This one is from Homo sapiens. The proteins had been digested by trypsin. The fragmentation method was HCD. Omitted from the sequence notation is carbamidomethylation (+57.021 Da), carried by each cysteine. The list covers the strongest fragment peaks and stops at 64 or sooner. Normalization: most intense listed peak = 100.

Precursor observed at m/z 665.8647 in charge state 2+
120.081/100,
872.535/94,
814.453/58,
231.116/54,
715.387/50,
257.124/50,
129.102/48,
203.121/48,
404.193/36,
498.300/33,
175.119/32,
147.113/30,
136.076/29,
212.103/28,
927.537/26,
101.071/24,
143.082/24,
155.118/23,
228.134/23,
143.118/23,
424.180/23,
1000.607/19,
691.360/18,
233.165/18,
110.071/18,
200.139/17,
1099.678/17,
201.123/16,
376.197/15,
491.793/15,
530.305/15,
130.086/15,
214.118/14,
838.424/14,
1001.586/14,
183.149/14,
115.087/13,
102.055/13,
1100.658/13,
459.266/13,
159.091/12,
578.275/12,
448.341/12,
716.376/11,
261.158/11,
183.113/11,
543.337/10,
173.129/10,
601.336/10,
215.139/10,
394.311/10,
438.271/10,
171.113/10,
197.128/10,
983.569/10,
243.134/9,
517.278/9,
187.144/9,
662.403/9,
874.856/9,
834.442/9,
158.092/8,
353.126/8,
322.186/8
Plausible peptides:
1) [+43.0058]-VNFLVNAAGINR (near certain)
Chemical formula: C58H95N19O17
Mass error: -0.4 ppm
Share of listed intensity explained: 33%
Taxon: Homo sapiens
Order not fixed by the main ion series: G9-N11
Interpreted peaks:
120.081/100 <F immonium>,
872.535/94 <?>,
814.453/58 <y8>,
231.116/54 <?>,
715.387/50 <y7>,
257.124/50 <b2>,
129.102/48 <?>,
203.121/48 <?>,
404.193/36 <b3>,
498.300/33 <?>,
175.119/32 <y1>,
147.113/30 <?>,
136.076/29 <?>,
212.103/28 <?>,
927.537/26 <y9>,
101.071/24 <?>,
143.082/24 <b1>,
155.118/23 <?>,
228.134/23 <?>,
143.118/23 <?>,
424.180/23 <?>,
1000.607/19 <?>,
691.360/18 <?>,
233.165/18 <?>,
110.071/18 <?>,
200.139/17 <?>,
1099.678/17 <?>,
201.123/16 <?>,
376.197/15 <a3>,
491.793/15 <?>,
530.305/15 <y5>,
130.086/15 <?>,
214.118/14 <?>,
838.424/14 <?>,
1001.586/14 <?>,
183.149/14 <?>,
115.087/13 <a1>,
102.055/13 <?>,
1100.658/13 <?>,
459.266/13 <y4>,
159.091/12 <?>,
578.275/12 <?>,
448.341/12 <?>,
716.376/11 <?>,
261.158/11 <?>,
183.113/11 <?>,
543.337/10 <?>,
173.129/10 <?>,
601.336/10 <y6>,
215.139/10 <?>,
394.311/10 <?>,
438.271/10 <?>,
171.113/10 <?>,
197.128/10 <?>,
983.569/10 <?>,
243.134/9 <?>,
517.278/9 <b4>,
187.144/9 <?>,
662.403/9 <?>,
874.856/9 <?>,
834.442/9 <?>,
158.092/8 <y1-NH3>,
353.126/8 <?>,
322.186/8 <?>